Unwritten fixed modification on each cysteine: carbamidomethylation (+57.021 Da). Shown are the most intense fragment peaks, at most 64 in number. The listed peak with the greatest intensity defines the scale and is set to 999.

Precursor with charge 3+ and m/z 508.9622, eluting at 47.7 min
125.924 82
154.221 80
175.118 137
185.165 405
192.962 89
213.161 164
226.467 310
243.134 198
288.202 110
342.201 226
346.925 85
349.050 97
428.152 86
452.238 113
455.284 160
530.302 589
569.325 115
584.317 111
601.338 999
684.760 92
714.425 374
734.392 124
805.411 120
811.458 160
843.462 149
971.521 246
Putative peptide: VIELVGAELANQLR, 99%
Modifications: none | Share of listed intensity explained: 74% | Cleavages seen: 10 of 13 | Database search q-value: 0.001
What each peak is: {"y1": 175.118, "a2": 185.165, "b2": 213.161, "int. IE": 243.134, "y2": 288.202, "b3": 342.201, "b4": 455.284, "y4": 530.302, "y5-NH3": 584.317, "y5": 601.338, "y6": 714.425, "b8": 811.458, "y7": 843.462, "y9": 971.521}

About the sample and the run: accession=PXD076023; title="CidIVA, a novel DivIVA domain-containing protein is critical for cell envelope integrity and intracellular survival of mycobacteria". Experimental condition: organism: Mycobacterium smegmatis; material: cell lysate immunoprecipitate; treatment: anti-FLAG pull-down; time: 12 h growth. Cleavage enzyme: trypsin. The fragmentation method was HCD, and the measurements were made on orbitrap.